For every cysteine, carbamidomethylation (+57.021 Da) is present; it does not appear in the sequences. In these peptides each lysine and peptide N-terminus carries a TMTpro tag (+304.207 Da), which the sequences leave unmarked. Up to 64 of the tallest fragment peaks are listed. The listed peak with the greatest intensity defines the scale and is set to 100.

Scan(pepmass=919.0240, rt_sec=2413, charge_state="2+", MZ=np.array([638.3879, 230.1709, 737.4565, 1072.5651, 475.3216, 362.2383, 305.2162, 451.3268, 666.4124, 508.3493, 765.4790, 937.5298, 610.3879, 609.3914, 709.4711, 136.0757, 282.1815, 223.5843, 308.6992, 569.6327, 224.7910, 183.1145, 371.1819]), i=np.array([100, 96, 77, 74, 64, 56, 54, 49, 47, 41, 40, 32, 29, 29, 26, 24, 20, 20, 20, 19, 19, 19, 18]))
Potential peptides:
#1 GLYVYGDVGTGK, probability 0.99
Share of listed intensity explained: 74%; Bond coverage: 10 of 11; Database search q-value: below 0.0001; Source protein: AFG1-like ATPase (Afg1l, Q3V384); Location: 131-142; Organism: Mus musculus; Order taken from the database: G6-D7
Interpreted peaks: 451.3268 = y1, 508.3493 = y2, 609.3914 = y3, 666.4124 = y4, 765.4790 = y5, 937.5298 = y7, 362.2383 = b1, 475.3216 = b2, 638.3879 = b3, 737.4565 = b4, 1072.5651 = b7, 610.3879 = a3, 136.0757 = immonium Y, 305.2162 = intact tag

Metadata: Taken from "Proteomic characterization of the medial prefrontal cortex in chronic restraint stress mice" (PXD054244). Derived from Mus musculus. Sample details: material: medial prefrontal cortex. Digestion: trypsin. Acquisition instrument: Orbitrap Fusion Lumos.